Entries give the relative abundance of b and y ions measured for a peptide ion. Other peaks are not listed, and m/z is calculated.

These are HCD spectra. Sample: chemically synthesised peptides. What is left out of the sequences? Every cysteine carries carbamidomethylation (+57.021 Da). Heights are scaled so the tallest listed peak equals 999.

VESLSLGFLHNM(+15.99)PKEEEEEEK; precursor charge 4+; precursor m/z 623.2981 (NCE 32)
147.113	220 y1
229.118	999 b2
276.155	310 y2
316.150	180 b3
405.198	110 y3
515.556	40 y12^3+
525.235	20 y8^2+
534.241	110 y4
553.251	30 y13^3+
573.762	70 y9^2+
602.273	60 y14^3+
621.281	310 y15^3+
629.350	30 b6
647.279	40 y10^2+
658.975	190 y16^3+
663.283	100 y5
687.986	390 y17^3+
704.301	160 y11^2+
721.361	30 b13^2+
725.681	120 y18^3+
754.691	240 y19^3+
772.830	480 y12^2+
797.706	50 y20^3+
829.372	360 y13^2+
902.907	230 y14^2+
921.368	110 y7
931.417	979 y15^2+
987.959	230 y16^2+
1031.475	589 y17^2+
1088.017	30 y18^2+
1146.516	220 y9
1293.552	30 y10
1407.594	30 y11
1544.653	20 y12

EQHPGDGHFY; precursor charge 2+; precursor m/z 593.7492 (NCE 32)
182.081	100 y1
258.108	70 b2
329.150	250 y2
395.167	519 b3
396.669	60 y7^2+
429.678	270 b8^2+
465.199	230 y8^2+
466.208	70 y3
503.212	100 b9^2+
523.230	80 y4
638.257	30 y5
664.269	40 b6
695.278	130 y6
721.290	130 b7
792.331	999 y7
858.349	180 b8
929.390	90 y8
1005.417	20 b9

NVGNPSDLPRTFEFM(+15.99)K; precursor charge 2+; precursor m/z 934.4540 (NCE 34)
147.113	150 y1
214.119	999 b2
271.140	350 b3
294.148	190 y2
385.183	160 b4
441.217	120 y3
570.259	30 y4
592.810	30 y9^2+
742.366	200 y12^2+
797.379	30 b8
799.388	40 y13^2+
894.432	70 b9
1071.529	130 y8
1184.613	100 y9
1299.640	50 y10
1386.672	40 y11
1427.691	110 b13
1483.725	290 y12
1574.760	90 b14
1654.789	80 y14

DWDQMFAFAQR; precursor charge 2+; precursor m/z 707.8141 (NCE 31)
175.119	460 y1
302.114	500 b2
303.178	120 y2
374.215	220 y3
417.140	160 b3
521.283	360 y4
545.199	100 b4
592.320	509 y5
739.389	999 y6
870.429	699 y7
998.488	350 y8
1113.515	549 y9